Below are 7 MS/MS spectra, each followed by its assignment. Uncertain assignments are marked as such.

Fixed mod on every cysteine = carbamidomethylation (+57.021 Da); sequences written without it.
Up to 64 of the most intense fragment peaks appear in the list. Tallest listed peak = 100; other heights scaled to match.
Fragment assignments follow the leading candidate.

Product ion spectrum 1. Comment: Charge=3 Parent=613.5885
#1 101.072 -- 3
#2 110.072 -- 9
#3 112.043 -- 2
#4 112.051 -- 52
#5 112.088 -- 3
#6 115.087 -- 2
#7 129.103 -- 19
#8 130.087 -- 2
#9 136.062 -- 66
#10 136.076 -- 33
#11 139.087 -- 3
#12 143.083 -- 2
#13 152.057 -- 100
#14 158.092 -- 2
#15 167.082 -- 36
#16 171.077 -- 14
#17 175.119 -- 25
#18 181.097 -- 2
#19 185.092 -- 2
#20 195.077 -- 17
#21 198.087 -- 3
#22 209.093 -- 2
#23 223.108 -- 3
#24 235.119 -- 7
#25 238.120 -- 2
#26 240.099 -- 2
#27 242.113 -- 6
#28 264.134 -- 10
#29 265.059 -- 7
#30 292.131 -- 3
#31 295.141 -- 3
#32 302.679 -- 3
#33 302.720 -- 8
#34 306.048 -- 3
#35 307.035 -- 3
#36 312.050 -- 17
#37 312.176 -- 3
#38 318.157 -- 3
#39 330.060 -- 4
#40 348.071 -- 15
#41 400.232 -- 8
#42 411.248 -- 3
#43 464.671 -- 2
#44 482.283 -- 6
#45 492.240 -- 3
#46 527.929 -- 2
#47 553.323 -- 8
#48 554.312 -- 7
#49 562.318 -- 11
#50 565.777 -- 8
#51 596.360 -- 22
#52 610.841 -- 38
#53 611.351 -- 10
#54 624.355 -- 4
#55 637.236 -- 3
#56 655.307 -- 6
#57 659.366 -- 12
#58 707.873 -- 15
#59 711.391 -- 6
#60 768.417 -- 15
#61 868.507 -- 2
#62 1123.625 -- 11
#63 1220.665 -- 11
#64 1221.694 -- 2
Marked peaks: 110.07 Imm-H, 112.09 Imm-R-NH3, 136.08 Imm-Y, 158.09 y1-NH3, 175.12 y1, 312.18 y2, 411.25 y3, 482.28 y4, 553.32 y5, 624.36 y6, 711.39 y7, 768.42 y8
Putative peptide: YS(ph)STAS(ph)TNVGSAAAVHR
P(correct): 0.15
Alternatives: YS(ph)ST(ph)ASTNVGSAAAVHR, probability 0.15; YSS(ph)TAS(ph)TNVGSAAAVHR, probability 0.15; YS(ph)S(ph)TASTNVGSAAAVHR, probability 0.10; anything else, probability 0.45
Positional isomers that this scan does not fully resolve.
Neutral mass: 1837.744 Da

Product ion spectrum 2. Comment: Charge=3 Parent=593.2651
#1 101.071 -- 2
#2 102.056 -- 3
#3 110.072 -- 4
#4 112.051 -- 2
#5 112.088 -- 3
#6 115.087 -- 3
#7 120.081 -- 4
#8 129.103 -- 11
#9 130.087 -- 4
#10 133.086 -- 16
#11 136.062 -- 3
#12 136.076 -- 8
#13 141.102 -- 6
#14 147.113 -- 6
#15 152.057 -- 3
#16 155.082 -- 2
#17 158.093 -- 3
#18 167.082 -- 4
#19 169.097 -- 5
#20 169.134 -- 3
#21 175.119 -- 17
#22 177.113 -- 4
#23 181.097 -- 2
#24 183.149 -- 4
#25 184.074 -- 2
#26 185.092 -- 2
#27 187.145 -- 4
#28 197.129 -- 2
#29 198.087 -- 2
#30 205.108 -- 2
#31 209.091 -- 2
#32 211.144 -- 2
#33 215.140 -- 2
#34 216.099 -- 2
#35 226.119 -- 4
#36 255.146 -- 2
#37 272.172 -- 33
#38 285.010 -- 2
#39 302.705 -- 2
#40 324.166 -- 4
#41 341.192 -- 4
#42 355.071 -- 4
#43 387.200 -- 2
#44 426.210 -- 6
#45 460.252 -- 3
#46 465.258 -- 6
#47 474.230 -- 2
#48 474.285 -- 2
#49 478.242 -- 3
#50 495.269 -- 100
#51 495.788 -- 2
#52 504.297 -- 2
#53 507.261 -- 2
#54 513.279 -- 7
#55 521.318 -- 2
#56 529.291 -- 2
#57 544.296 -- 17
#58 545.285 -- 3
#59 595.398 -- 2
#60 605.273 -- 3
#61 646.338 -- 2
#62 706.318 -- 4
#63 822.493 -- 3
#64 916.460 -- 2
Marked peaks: 102.06 Imm-E, 112.09 Imm-R-NH3, 158.09 y1-NH3, 175.12 y1, 226.12 b2-NH3, 387.20 y3, 474.23 y4, 507.26 y9²⁺, 605.27 y5, 706.32 y6, 916.46 y8
Putative peptide: NKES(ph)PEPPLTMSPDR
P(correct): 0.90
Modifications: phosphorylation on S4 | Formula: C71H117N20O29PS | Precursor error: -1.1 ppm | Matched intensity: 12% | Protein: Rho GTPase activator Rga (NCU07688, V5INV2) | Protein's organism: Neurospora crassa | Neutral mass: 1776.773 Da | Residues whose order the peaks leave open: N1-E6, P8-L9, P13-D14

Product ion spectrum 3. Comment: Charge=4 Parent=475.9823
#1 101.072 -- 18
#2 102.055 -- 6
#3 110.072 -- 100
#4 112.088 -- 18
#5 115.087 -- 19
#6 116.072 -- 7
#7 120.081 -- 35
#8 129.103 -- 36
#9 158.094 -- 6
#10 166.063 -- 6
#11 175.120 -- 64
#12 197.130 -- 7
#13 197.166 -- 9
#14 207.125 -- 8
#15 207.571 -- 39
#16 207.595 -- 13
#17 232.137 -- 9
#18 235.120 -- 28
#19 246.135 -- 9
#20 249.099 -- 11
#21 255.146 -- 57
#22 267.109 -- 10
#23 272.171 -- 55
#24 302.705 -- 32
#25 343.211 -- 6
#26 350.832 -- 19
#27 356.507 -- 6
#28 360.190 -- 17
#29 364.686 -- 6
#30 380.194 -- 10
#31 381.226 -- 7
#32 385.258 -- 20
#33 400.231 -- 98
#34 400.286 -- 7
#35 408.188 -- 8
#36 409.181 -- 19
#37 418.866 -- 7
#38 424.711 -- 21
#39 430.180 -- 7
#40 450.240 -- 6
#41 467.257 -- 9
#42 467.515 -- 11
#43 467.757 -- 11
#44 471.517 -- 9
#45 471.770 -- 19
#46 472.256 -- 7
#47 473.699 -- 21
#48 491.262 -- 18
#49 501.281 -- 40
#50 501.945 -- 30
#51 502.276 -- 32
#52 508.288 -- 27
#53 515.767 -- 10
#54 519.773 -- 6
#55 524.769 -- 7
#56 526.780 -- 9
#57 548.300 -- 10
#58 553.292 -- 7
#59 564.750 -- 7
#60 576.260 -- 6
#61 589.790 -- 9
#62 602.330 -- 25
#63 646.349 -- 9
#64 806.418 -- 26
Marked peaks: 102.06 Imm-E, 110.07 Imm-H, 112.09 Imm-R-NH3, 120.08 Imm-F, 158.09 y1-NH3, 175.12 y1, 207.13 internal PH-CO, 232.14 b6³⁺, 235.12 internal PH, 246.14 b4-NH3²⁺, 249.10 internal EH-H2O, 255.15 y2-NH3, 267.11 internal EH, 272.17 y2, 343.21 y3, 380.19 internal LEH, 400.23 y4, 491.26 b4-NH3, 501.28 y5, 508.29 b4, 602.33 y6, 806.42 y8
Putative peptide: KLEHVSS(ph)PHGFTTGAPR
P(correct): 0.75
Alternatives: KLEHVS(ph)SPHGFTTGAPR, probability 0.20
Positional isomers that this scan does not fully resolve.
Protein: EDC4-like protein pdc1 beta-propeller domain-containing protein (NCU05375, V5IPU5) | Protein's organism: Neurospora crassa | Neutral mass: 1899.900 Da

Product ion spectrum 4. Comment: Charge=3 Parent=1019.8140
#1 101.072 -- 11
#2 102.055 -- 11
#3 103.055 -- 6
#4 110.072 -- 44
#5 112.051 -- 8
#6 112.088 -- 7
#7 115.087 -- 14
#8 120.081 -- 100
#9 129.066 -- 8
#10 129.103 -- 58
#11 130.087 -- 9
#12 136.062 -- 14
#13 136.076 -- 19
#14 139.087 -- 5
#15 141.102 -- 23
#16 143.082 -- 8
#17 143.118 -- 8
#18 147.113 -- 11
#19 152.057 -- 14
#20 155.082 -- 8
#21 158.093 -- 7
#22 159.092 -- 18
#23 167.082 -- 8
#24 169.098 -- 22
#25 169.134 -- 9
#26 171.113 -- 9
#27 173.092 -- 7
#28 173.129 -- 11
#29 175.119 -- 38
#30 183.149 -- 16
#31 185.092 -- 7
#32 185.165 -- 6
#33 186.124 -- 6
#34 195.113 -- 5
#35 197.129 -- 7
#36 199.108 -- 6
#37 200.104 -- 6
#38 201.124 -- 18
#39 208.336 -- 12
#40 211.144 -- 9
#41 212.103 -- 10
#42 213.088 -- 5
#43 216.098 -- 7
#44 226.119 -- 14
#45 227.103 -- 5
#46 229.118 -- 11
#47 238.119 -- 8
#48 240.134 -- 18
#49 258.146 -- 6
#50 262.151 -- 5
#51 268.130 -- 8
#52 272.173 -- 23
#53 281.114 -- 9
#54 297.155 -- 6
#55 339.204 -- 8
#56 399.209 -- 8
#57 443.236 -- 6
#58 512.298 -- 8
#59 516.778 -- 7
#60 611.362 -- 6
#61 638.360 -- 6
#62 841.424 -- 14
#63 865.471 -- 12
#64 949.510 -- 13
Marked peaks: 101.07 Imm-Q, 102.06 Imm-E, 110.07 Imm-H, 112.09 Imm-R-NH3, 120.08 Imm-F, 143.12 a2, 158.09 y1-NH3, 171.11 b2, 175.12 y1, 240.13 internal AAP, 339.20 internal PIQ, 516.78 y9-H3PO4²⁺, 638.36 y5, 841.42 b8, 949.51 y8
Putative peptide: LGHSEFGLPIQSAAPST(ph)PGT(ph)PVDSTFKR
P(correct): 0.25
Alternatives: LGHSEFGLPIQSAAPS(ph)TPGT(ph)PVDSTFKR, probability 0.15; LGHSEFGLPIQS(ph)AAPSTPGT(ph)PVDSTFKR, probability 0.05; LGHSEFGLPIQSAAPS(ph)T(ph)PGTPVDSTFKR, probability 0.05; anything else, probability 0.50
Positional isomers that this scan does not fully resolve.
Neutral mass: 3056.420 Da

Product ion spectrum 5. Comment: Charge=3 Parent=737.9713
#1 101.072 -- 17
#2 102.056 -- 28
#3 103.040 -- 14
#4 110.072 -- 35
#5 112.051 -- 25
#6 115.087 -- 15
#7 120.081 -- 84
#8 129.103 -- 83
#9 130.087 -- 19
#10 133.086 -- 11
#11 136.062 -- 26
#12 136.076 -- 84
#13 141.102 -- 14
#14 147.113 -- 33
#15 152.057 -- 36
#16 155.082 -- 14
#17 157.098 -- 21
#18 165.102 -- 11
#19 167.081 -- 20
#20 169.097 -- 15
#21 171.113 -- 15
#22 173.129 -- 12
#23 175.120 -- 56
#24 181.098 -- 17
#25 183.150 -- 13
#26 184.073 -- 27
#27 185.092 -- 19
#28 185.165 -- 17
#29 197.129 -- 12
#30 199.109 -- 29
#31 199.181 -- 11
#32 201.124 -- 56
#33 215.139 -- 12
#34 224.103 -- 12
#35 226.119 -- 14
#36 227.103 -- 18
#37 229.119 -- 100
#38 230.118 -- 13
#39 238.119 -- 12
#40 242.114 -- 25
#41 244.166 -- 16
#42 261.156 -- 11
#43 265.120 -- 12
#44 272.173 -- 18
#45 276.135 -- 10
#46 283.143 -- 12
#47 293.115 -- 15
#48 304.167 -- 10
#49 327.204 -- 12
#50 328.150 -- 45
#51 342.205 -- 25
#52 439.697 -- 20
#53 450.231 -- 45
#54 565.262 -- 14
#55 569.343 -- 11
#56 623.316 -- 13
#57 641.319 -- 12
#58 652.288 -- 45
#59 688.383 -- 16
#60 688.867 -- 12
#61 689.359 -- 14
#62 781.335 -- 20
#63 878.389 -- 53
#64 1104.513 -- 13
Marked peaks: 102.06 Imm-E, 120.08 Imm-F, 136.08 Imm-Y, 175.12 y1, 201.12 a2, 229.12 b2, 304.17 internal VGF, 342.21 b3, 439.70 y8²⁺, 450.23 y4, 565.26 y5, 652.29 y6, 781.34 y7, 878.39 y8
Putative peptide: VEIVGFYEDS(ph)DPESDSSTR
P(correct): 0.70
Alternatives: VEIVGFY(ph)EDSDPESDSSTR, probability 0.20
Positional isomers that this scan does not fully resolve.
Protein: DUF676 domain-containing protein (NCU04767, Q7S641) | Protein's organism: Neurospora crassa | Neutral mass: 2210.892 Da

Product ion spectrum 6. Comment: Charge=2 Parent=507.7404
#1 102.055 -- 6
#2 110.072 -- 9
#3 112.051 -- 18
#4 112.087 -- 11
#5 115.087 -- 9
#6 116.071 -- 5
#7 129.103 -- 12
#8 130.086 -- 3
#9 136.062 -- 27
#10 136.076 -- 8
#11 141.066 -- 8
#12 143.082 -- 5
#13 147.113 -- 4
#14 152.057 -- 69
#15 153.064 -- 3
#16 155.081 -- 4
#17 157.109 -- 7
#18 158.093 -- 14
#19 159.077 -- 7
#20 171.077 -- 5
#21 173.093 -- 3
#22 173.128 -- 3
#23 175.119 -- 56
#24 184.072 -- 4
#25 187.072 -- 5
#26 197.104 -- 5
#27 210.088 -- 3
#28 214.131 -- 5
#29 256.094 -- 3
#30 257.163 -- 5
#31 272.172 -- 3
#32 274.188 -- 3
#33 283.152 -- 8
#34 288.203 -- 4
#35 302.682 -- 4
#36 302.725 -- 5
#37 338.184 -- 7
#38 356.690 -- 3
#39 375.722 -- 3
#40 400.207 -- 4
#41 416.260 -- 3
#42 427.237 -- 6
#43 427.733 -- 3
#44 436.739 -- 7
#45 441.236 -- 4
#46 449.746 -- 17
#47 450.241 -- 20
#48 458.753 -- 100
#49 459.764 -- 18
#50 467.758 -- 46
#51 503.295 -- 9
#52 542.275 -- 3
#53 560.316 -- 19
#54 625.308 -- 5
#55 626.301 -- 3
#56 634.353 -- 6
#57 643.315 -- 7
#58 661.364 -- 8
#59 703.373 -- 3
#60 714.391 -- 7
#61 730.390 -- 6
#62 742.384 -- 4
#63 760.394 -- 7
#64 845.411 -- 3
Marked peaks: 112.09 Imm-R-NH3, 157.11 y1-H2O, 158.09 y1-NH3, 175.12 y1, 197.10 b2-NH3, 214.13 b2, 257.16 y2-NH3, 274.19 y2, 283.15 b3-H3PO4, 458.75 p-H3PO4²⁺, 542.28 b6-H3PO4, 634.35 y6, 643.32 b7-H3PO4, 703.37 y7-H3PO4, 742.38 b8-H3PO4, 760.39 y8-H3PO4
Putative peptide: RGS(ph)STATVR
P(correct): 0.95
Modifications: phosphorylation on S3 | Formula: C36H68N15O17P | Precursor error: +0.7 ppm | Matched intensity: 36% | Protein: Spindle poison sensitivity protein Scp3 (NCU05007, Q7RWD0) | Protein's organism: Neurospora crassa | Neutral mass: 1013.466 Da | Residues whose order the peaks leave open: R1-G2, S4-T7

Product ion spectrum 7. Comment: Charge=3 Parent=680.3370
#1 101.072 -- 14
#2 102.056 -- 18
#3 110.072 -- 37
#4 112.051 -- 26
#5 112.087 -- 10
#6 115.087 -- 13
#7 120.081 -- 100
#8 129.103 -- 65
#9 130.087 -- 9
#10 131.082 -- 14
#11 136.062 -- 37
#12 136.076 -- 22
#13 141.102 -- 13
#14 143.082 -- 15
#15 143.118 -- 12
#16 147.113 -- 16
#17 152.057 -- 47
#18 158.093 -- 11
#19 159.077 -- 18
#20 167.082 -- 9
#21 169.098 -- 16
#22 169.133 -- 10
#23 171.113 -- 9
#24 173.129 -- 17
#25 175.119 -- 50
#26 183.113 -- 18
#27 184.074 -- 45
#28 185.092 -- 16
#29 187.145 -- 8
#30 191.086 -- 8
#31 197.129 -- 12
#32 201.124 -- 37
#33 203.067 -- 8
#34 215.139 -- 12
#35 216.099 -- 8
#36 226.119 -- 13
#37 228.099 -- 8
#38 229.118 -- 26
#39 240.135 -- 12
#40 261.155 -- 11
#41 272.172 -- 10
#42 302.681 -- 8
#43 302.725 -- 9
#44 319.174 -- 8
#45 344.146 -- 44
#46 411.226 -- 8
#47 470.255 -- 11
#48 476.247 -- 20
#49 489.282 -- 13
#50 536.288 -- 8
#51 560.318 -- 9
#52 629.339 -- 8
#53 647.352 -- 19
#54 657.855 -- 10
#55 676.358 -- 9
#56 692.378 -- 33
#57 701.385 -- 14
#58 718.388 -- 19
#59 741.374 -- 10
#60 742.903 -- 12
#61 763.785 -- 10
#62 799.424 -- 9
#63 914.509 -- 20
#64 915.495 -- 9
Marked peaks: 112.09 Imm-R-NH3, 120.08 Imm-F, 158.09 y1-NH3, 175.12 y1, 201.12 a2, 229.12 b2, 319.17 y3, 344.15 b3, 489.28 y5, 560.32 y6, 629.34 y7-H2O, 647.35 y7, 692.38 y14-H3PO4²⁺, 718.39 y8, 741.37 y14²⁺, 742.90 y15-H3PO4²⁺, 914.51 y10
Putative peptide: LDDLTPFRS(ph)PVASAAVSGR
P(correct): 0.85
Alternatives: LDDLT(ph)PFRSPVASAAVSGR, probability 0.15
Positional isomers that this scan does not fully resolve.
Modifications: phosphorylation on S9 | Formula: C85H140N25O31P | Precursor error: +0.3 ppm | Matched intensity: 37% | Protein: Uncharacterized protein (NCU02945, Q7SHF9) | Protein's organism: Neurospora crassa | Neutral mass: 2037.989 Da | Residues whose order the peaks leave open: L1-D2, L4-T5, P6-S9, P10-V11, A15-V16, S17-G18

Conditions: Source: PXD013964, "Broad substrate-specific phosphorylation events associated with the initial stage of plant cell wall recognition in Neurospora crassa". The sample material stems from Neurospora crassa. Enzymatic digestion was performed using trypsin. Tandem mass spectra were obtained on Q Exactive.